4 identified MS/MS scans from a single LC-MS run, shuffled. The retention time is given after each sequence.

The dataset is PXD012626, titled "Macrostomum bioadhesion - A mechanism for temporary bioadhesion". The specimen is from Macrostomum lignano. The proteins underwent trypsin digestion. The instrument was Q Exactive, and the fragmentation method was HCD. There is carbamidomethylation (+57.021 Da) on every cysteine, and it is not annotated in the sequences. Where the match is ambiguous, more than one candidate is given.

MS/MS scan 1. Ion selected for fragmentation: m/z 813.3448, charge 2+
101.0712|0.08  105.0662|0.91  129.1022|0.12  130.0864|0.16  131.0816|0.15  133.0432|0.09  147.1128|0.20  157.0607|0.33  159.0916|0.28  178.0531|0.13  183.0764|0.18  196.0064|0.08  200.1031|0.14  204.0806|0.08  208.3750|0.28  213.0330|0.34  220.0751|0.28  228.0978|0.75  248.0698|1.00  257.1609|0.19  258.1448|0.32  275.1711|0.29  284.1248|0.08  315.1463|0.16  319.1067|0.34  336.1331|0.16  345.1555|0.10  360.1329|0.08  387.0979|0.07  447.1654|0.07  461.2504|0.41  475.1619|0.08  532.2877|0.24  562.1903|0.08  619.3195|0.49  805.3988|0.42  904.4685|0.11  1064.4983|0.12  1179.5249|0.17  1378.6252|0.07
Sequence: SCAQDCVWSAWQK
Match confidence: 99%
Fragment annotation: 147.11 y1, 275.17 y2, 461.25 y3, 532.29 y4, 619.32 y5, 805.40 y6, 904.47 y7, 1064.50 y8, 1179.52 y9, 1378.63 y11, 248.07 b2, 319.11 b3, 447.17 b4, 562.19 b5, 129.10 y1-18, 130.09 y1-17, 257.16 y2-18, 258.14 y2-17, 220.08 a2, 200.10 AQ internal, 315.15 WQ internal, 345.16 WSA internal, 360.13 CAQ internal, 475.16 CAQD internal, 101.07 Q immonium, 133.04 C(cam) immonium, 159.09 W immonium
Eluted at 35.3 min

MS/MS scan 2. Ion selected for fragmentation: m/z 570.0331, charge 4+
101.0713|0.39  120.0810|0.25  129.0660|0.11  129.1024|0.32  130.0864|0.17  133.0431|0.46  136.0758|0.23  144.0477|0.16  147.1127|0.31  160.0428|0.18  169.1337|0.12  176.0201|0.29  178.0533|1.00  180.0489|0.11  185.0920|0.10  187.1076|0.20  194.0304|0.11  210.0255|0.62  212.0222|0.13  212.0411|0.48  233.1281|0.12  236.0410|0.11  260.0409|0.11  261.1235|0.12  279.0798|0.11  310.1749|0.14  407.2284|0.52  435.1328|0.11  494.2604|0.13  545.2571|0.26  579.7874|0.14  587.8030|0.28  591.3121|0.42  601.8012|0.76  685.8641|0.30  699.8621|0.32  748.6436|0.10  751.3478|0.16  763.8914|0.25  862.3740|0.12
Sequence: CVDRVDRSTIPVQCPSPYK
Match confidence: 99%
Fragment annotation: 147.11 y1, 310.17 y2, 407.23 y3, 494.26 y4, 591.31 y5, 751.35 y6, 545.26 b9^2+, 601.80 b10^2+, 699.86 b12^2+, 763.89 b13^2+, 129.10 y1-18, 130.09 y1-17, 862.37 y7-17, 133.04 a1, 185.09 PS internal, 233.13 PY-28 internal, 261.12 PY internal, 101.07 Q immonium, 136.08 Y immonium
Eluted at 26.6 min

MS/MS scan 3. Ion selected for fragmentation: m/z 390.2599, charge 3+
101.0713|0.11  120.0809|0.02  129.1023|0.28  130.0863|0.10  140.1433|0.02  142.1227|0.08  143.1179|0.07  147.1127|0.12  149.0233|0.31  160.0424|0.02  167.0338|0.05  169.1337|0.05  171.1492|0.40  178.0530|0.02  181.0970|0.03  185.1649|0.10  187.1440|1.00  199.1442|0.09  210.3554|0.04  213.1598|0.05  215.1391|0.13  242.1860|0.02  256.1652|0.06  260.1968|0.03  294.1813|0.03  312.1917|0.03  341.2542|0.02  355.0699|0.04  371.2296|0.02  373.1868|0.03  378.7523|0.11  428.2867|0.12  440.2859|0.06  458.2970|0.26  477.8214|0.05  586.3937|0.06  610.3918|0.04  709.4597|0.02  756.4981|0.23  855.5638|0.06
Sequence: TIVVGLKPTIK
Match confidence: 99%
Fragment annotation: 147.11 y1, 260.20 y2, 458.30 y4, 586.39 y5, 756.50 y7, 378.75 y7^2+, 855.56 y8, 428.29 y8^2+, 477.82 y9^2+, 215.14 b2, 129.10 y1-18, 130.09 y1-17, 242.19 y2-18, 440.29 y4-18, 187.14 a2, 171.15 VV-28 internal, 185.16 IV-28 internal, 199.14 VV internal, 213.16 IV internal, 256.17 VVG internal, 294.18 PTI-18 internal, 312.19 PTI internal
Eluted at 29.3 min

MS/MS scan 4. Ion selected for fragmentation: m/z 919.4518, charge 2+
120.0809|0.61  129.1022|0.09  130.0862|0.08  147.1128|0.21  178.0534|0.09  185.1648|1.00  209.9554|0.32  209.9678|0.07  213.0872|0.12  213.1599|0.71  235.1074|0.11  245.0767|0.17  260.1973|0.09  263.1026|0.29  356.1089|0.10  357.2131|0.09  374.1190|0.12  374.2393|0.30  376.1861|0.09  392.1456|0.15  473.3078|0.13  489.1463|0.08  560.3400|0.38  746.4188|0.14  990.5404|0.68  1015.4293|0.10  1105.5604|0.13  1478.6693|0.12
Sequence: VLFDEEDPFWSVNIK
Match confidence: 99%
Fragment annotation: 147.11 y1, 260.20 y2, 374.24 y3, 473.31 y4, 560.34 y5, 746.42 y6, 990.54 y8, 1105.56 y9, 1478.67 y12, 213.16 b2, 129.10 y1-18, 130.09 y1-17, 357.21 y3-17, 185.16 a2, 213.09 DP internal, 235.11 FD-28 internal, 245.08 DE internal, 263.10 FD internal, 356.11 DEE-18 internal, 374.12 DEE internal, 376.19 LFD internal, 392.15 FDE internal, 489.15 DEED internal, 120.08 F immonium
Eluted at 45.9 min